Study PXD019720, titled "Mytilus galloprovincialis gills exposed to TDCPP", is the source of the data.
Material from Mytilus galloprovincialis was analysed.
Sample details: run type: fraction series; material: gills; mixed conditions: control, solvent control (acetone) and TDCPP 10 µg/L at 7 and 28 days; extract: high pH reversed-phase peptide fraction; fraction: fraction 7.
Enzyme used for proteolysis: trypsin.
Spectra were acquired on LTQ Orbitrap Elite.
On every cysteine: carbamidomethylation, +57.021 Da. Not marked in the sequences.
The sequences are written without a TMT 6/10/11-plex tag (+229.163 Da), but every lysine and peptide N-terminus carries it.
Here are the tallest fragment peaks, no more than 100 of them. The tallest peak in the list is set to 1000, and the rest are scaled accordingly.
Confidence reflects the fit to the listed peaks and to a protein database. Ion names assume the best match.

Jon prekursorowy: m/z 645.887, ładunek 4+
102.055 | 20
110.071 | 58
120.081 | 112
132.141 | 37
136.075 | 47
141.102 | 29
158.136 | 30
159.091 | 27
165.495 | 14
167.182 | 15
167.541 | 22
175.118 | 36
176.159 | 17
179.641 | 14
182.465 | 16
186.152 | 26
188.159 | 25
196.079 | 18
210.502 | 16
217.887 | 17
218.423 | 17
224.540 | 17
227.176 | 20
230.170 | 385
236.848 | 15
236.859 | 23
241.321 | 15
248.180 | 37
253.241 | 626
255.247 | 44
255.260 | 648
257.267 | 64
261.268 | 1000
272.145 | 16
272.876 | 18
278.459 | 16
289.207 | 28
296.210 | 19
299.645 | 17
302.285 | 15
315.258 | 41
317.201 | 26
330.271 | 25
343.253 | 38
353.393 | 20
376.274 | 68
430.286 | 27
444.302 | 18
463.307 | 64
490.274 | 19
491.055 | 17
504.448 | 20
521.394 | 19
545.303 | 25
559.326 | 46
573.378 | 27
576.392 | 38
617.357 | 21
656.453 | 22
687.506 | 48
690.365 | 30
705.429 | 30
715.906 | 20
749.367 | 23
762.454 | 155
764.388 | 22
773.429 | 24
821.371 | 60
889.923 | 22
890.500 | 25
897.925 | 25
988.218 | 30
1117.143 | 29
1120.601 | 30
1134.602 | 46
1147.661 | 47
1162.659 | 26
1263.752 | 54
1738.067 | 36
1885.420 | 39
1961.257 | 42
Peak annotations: imm(E) 102.06; imm(W) 159.09; tag ion 230.17; a1 289.21; b1 317.20; y1 376.27; b2 430.29; y2 463.31; b3 559.33; y3 576.39; b4 690.37; y4 705.43; y5 762.45; b6 1162.66
Matches:
1. SIEMKDIWKGEISK (confidence 90%)
Chemical formula: C106[13C]16H202N22[15N]4O31S
Theoretical neutral mass: 2579.5168 Da
Bond coverage: 10 of 13
Protein's organism: Mytilus galloprovincialis